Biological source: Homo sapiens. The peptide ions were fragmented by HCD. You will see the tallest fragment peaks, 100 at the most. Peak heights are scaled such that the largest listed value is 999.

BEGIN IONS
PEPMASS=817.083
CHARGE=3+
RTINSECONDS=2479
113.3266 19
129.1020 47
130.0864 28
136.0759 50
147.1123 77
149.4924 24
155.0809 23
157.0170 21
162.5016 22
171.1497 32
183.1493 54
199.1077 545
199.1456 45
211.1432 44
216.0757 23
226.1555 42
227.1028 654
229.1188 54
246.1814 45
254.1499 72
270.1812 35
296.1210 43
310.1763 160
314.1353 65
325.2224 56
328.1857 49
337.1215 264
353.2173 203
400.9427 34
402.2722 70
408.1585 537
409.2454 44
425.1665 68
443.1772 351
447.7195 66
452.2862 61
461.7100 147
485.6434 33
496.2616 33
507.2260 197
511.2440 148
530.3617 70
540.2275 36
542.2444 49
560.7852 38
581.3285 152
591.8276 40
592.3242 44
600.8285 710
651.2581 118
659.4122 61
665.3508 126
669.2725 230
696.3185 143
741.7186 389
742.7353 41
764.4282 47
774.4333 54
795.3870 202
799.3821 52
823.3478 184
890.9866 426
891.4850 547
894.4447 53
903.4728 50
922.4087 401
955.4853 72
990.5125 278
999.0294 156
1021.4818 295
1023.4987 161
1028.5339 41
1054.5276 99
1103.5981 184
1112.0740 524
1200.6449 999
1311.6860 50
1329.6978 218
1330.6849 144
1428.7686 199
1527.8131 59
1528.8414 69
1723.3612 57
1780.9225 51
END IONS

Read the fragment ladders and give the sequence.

The precursor is at m/z 817.083, its charge is 3+, and its neutral mass is 2448.227 Da.

y ions read from the C-terminal end; the starting point is water plus a proton (19.018):
y1 147.1123: +128.0945 = K
y2 246.1814: +99.0691 = V
y 402.2722: +156.0908 = a gap consistent with R, or G + V
y 530.3617: +128.0895 = K
y 659.4122: +129.0505 = E
y 774.4333: +115.0211 = D
y 903.4728: +129.0395 = E
y 990.5125: +87.0397 = S
y 1103.5981: +113.0856 = L/I
y 1200.6449: +97.0468 = P
y 1329.6978: +129.0529 = E
y 1428.7686: +99.0708 = V
Mass difference, last y ion to MH+: 1020.47 = a stretch of undetermined residues

b ions: N-terminus first, starting mass one proton (1.007):
b2 227.1028: +226.0955 = a gap consistent with E + P
b 540.2275: +313.1247 = a stretch of undetermined residues
b 669.2725: +129.0450 = E
b 823.3478: +154.0753 = a gap consistent with G + P
b 922.4087: +99.0609 = V
b 1021.4818: +99.0731 = V

Together the steps give {226.0955}{313.1247}E{154.0753}VVVEPLSEDEK{156.0908}VK, with each open stretch written as its mass. Leu and Ile weigh the same, so both are written L.

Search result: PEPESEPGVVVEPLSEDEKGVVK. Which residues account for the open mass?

226.0955 = PE (calculated 226.095)
313.1247 = PES (calculated 313.127)
154.0753 = PG (calculated 154.074)
156.0908 = GV (calculated 156.090)
Peptide mass: 2448.227 Da (calculated).

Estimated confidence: 0.99
Peaks accounted for: 129.1020 y(1)-H2O | 130.0864 y(1)-NH3 | 147.1123 y(1) | 155.0809 int(PG) | 171.1497 int(VV-CO) | 183.1493 int(PL-CO) | 199.1077 a(2) | 199.1456 int(VV) | 211.1432 int(PL) | 227.1028 b(2) | 229.1188 int(VE) | 246.1814 y(2) | 254.1499 int(PGV) | 310.1763 int(VVE-H2O) | 314.1353 int(PES) | 328.1857 int(VVE) | 353.2173 int(PGVV) | 402.2722 y(4) | 443.1772 int(EPES) | 452.2862 int(PGVVV) | 530.3617 y(5) | 540.2275 b(5) | 542.2444 int(PLSED) | 581.3285 int(PGVVVE) | 591.8276 y(11)-H2O²⁺ | 592.3242 y(11)-NH3²⁺ | 600.8285 y(11)²⁺ | 651.2581 b(6)-H2O | 659.4122 y(6) | 665.3508 y(12)²⁺ | 669.2725 b(6) | 741.7186 y(21)³⁺ | 764.4282 y(14)²⁺ | 774.4333 y(7) | 823.3478 b(8) | 890.9866 y(17)²⁺ | 891.4850 y(17)²⁺+i | 903.4728 y(8) | 922.4087 b(9) | 990.5125 y(9) | 999.0294 y(19)²⁺ | 1021.4818 b(10) | 1054.5276 y(20)-H2O²⁺ | 1103.5981 y(10) | 1112.0740 y(21)²⁺ | 1200.6449 y(11) | 1311.6860 y(12)-H2O | 1329.6978 y(12) | 1428.7686 y(13) | 1527.8131 y(14)